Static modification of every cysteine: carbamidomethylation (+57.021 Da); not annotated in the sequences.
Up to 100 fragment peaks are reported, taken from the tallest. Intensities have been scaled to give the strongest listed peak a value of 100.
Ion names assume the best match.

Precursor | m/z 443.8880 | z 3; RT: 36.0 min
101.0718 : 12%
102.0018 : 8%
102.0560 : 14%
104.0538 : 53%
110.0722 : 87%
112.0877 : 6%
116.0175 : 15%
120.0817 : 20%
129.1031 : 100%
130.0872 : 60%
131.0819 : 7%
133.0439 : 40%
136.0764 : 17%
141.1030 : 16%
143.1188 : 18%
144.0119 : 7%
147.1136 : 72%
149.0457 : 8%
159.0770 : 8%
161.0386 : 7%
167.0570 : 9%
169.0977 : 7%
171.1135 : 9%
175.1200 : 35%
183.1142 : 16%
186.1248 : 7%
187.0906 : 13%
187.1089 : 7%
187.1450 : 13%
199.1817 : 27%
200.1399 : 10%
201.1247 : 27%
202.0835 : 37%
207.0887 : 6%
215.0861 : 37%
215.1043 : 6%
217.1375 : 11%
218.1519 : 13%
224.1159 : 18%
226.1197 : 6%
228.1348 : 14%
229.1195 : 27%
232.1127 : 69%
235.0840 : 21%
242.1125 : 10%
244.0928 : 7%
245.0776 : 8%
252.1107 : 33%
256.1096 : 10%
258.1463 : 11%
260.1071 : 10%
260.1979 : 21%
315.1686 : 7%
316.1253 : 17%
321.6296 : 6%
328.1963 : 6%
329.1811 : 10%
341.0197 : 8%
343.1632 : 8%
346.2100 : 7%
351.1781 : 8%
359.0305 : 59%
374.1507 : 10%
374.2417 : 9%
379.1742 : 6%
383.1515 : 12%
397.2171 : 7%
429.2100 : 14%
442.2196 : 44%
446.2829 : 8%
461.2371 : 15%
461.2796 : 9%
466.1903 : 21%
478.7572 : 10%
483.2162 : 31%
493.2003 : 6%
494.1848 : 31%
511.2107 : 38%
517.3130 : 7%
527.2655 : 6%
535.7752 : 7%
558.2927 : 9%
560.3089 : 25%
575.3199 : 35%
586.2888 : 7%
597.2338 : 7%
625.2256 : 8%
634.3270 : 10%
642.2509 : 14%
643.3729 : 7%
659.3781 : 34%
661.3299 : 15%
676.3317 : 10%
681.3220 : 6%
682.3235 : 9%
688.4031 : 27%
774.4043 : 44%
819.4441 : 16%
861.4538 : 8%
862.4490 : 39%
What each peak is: [(147.1136, "y(1) +K"), (260.1979, "y(2) +I"), (374.2417, "y(3) +N"), (461.2796, "y(4) +S"), (575.3199, "y(5) +N"), (688.4031, "y(6) +I"), (819.4441, "y(7) +M"), (478.7572, "y(8) 2+ +H"), (535.7752, "y(9) 2+ +N"), (260.1071, "b(2) +CV"), (374.1507, "b(3) +N"), (511.2107, "b(4) +H"), (256.1096, "b(4) 2+"), (642.2509, "b(5) +M"), (321.6296, "b(5) 2+"), (129.1031, "y(1)-H2O"), (130.0872, "y(1)-NH3"), (558.2927, "y(5)-NH3"), (527.2655, "y(9)-NH3 2+"), (493.2003, "b(4)-H2O"), (494.1848, "b(4)-NH3"), (625.2256, "b(5)-NH3"), (133.0439, "a(1)"), (232.1127, "a(2)"), (483.2162, "a(4)"), (315.1686, "internal INS"), (316.1253, "internal NSN"), (351.1781, "internal VNH"), (383.1515, "internal NHM"), (429.2100, "internal INSN"), (104.0538, "imm M"), (110.0722, "imm H")]
Shortlist:
* CVNHMINSNIK (almost certain)
Mods: only the fixed ones | Formula: C54H92N18O17S2 | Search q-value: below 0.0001 | Source protein: Lon protease homolog, mitochondrial (PIM1, Q5A6N1) | Species: Candida albicans | Measured neutral mass: 1328.642 Da
Another precursor seems to contribute: IDVVDQAK, charge 2, m/z 444.25; its peaks: y(2) 218.1519, b(2) 229.1195, y(3) 346.2100, y(4) 461.2371, y(5) 560.3089, y(6) 659.3781, y(7) 774.4043

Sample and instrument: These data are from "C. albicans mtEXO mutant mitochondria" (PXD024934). The specimen is from Candida albicans. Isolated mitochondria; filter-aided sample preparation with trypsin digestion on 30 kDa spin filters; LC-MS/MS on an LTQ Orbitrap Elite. Recorded for this sample: material: isolated mitochondria; extract: FASP trypsin digest. For digestion, trypsin was used. Fragmentation was carried out by HCD, with LTQ Orbitrap Elite as the instrument.